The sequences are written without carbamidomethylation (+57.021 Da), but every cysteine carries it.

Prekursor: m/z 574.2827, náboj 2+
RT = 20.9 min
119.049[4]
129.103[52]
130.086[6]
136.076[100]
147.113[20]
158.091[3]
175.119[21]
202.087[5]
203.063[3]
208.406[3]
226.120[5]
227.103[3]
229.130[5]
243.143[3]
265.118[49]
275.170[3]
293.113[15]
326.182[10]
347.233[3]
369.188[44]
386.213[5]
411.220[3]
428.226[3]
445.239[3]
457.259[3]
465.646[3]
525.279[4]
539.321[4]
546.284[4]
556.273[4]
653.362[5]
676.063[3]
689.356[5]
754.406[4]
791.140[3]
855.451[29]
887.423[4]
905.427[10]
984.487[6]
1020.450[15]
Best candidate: YETTNKTYK
Match confidence: confident, 99%
Other possibilities: n/a
Mods: none
Theoretical neutral mass: 1146.5557 Da
Explained intensity: 73%
Cleavages seen: 7 of 8
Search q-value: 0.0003
Protein: Lysosome-associated membrane glycoprotein 2 (LAMP2, P13473)
Taxon: Homo sapiens
Neutral mass: 1146.551 Da
Residues whose order the peaks leave open: T7-Y8
Ion assignments: 129.103 is y1-H2O | 130.086 is y1-NH3 | 136.076 is imm(Y) | 147.113 is y1 | 243.143 is int NK | 265.118 is a2 | 293.113 is b2 | 369.188 is y6-NH3++ | 411.220 is y3 | 428.226 is y7++ | 445.239 is int TTNK | 539.321 is y4 | 653.362 is y5 | 754.406 is y6 | 855.451 is y7 | 984.487 is y8

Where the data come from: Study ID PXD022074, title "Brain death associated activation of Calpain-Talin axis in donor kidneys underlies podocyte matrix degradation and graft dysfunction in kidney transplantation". In terms of species, the sample is from Homo sapiens. Sample conditions: run type: fraction series; material: kidney cortex biopsy, pooled; fraction: gel slice 07. Cleaved with trypsin. For these measurements the instrument was Q Exactive HF.